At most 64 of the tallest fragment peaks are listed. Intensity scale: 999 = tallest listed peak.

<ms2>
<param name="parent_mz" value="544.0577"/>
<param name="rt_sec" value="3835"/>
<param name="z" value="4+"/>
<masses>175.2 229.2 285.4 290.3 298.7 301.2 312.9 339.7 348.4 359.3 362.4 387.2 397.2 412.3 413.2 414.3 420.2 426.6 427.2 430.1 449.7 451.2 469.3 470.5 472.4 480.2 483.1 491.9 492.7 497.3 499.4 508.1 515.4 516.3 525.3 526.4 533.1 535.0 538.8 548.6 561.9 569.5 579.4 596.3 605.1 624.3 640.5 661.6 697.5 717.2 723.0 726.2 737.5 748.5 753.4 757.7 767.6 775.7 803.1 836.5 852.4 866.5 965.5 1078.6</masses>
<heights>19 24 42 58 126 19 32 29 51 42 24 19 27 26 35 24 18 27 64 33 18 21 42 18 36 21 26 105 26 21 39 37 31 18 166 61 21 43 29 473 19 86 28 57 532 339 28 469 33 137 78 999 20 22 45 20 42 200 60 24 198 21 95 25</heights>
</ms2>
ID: SGHDQVVELLLERGAPLLAR (very high, 99%)
Mods: none
Formula: C95H161N29O29
Calculated monoisotopic mass: 2172.2015 Da
Cleavages seen: 13 of 19
Protein match: Ankyrin-2 isoform X1 (ANK2, A0ABM5GJJ7)
Residues: 326-345
Assigned peaks:
229.2: y2-17
359.3: y3
362.4: b7^2
397.2: b4
472.4: y4
491.9: y9^2
497.3: a5
525.3: b5
526.4: b5 M+1
548.6: y10^2
569.5: y5
605.1: y11^2
624.3: b6
640.5: y6
661.6: y12^2
697.5: y7
717.2: y13-18^2
726.2: y13^2
775.7: y14^2
803.1: b15^2
852.4: b8
965.5: b9
1078.6: b10

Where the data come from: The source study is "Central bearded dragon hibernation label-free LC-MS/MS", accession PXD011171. Origin (species): Pogona vitticeps. Tissue homogenized in RIPA buffer with protease inhibitors, trypsin digestion, nanoLC C18 60 min gradient, Orbitrap Fusion Lumos positive DDA, HCD with ion-trap MS2, label-free quantification, Mascot search. Proteins were digested with trypsin. Data acquired on Orbitrap Fusion Lumos. Low-resolution MS/MS; allow 0.5 m/z on fragment masses.